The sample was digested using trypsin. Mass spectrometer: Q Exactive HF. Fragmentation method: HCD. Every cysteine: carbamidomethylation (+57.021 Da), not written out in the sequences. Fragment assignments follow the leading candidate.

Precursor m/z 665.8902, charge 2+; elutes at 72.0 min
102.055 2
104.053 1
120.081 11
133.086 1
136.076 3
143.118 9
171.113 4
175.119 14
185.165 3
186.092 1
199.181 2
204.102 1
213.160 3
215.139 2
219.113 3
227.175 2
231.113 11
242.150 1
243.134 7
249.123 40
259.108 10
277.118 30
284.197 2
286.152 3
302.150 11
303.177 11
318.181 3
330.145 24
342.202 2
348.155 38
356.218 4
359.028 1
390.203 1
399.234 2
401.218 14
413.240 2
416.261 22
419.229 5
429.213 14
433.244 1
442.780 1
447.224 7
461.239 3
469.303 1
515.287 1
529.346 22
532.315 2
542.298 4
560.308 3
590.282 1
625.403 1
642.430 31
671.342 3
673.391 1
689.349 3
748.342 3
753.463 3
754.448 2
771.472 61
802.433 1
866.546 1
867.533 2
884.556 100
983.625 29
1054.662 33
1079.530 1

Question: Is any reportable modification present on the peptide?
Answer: None.

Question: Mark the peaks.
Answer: 175.119 [y1 +R], 303.177 [y2 +Q], 416.261 [y3 +L], 529.346 [y4 +L], 642.430 [y5 +L], 771.472 [y6 +E], 884.556 [y7 +L], 442.780 [y7++], 983.625 [y8 +V], 1054.662 [y9 +A], 277.118 [b2 +EF], 348.155 [b3 +A], 447.224 [b4 +V], 560.308 [b5 +L], 689.349 [b6 +E], 802.433 [b7 +L], 286.152 [y2-NH3], 399.234 [y3-NH3], 625.403 [y5-NH3], 753.463 [y6-H2O], 754.448 [y6-NH3], 866.546 [y7-H2O], 867.533 [y7-NH3], 259.108 [b2-H2O], 330.145 [b3-H2O], 429.213 [b4-H2O], 542.298 [b5-H2O], 671.342 [b6-H2O], 102.055 [a1], 249.123 [a2], 419.229 [a4], 532.315 [a5], 143.118 [int(AV-CO)], 171.113 [int(AV)], 185.165 [int(VL-CO)], 199.181 [int(LL-CO)], 213.160 [int(VL)], 215.139 [int(LE-CO)], 219.113 [int(FA)], 227.175 [int(LL)], 242.150 [int(LQ)], 243.134 [int(LE)], 284.197 [int(AVL)], 318.181 [int(FAV)], 342.202 [int(VLE)], 356.218 [int(LEL)], 413.240 [int(AVLE)], 469.303 [int(LELL)], 120.081 [imm F]

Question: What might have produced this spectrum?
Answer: EFAVLELLLQR (prob. 99%)

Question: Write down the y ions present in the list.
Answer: y1, y2, y3, y4, y5, y6, y7, y8 and y9.

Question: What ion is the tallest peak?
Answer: For m/z 884.556, the assignment is y7: the last 7 residues (LELLLQR), charge 1+.

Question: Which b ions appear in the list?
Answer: b2, b3, b4, b5, b6 and b7.